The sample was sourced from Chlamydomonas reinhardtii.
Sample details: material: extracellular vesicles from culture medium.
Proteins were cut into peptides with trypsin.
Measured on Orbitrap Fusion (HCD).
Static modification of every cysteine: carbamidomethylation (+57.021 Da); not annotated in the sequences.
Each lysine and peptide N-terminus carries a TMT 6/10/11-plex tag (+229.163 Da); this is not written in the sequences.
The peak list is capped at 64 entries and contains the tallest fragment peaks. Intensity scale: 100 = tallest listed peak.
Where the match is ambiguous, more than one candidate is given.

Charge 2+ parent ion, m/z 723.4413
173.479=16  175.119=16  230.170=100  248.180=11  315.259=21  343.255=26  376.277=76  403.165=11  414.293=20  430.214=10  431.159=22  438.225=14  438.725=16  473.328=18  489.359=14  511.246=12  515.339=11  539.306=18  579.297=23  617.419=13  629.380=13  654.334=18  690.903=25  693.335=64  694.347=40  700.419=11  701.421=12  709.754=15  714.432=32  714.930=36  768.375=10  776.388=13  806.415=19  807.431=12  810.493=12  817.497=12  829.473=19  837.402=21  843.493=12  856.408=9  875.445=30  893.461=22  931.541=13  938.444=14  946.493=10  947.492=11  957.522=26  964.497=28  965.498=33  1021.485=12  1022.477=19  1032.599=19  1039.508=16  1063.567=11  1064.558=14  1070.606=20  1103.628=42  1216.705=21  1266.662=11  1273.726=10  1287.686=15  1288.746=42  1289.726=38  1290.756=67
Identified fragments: 376.277 y1 +K, 489.359 y2 +I, 617.419 y3 +Q, 817.497 y5 +AE, 931.541 y6 +N, 1032.599 y7 +T, 1103.628 y8 +A, 343.255 b1 +I, 414.293 b2 +A, 515.339 b3 +T, 629.380 b4 +N, 700.419 b5 +A, 829.473 b6 +E, 957.522 b7 +Q, 1070.606 b8 +I, 315.259 a1, 714.432 precursor-18^2+, 714.930 precursor-17^2+, 230.170 whole tag
Ranking:
1. IATNAEQIK, 0.99
Mods: only the fixed ones; Monoisotopic mass: 1444.8655 Da; Mass error: +1.7 ppm; Matched intensity: 37%; Bonds covered: 8 of 8; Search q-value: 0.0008; Taxon: Chlamydomonas reinhardtii; Precursor neutral mass: 1444.868 Da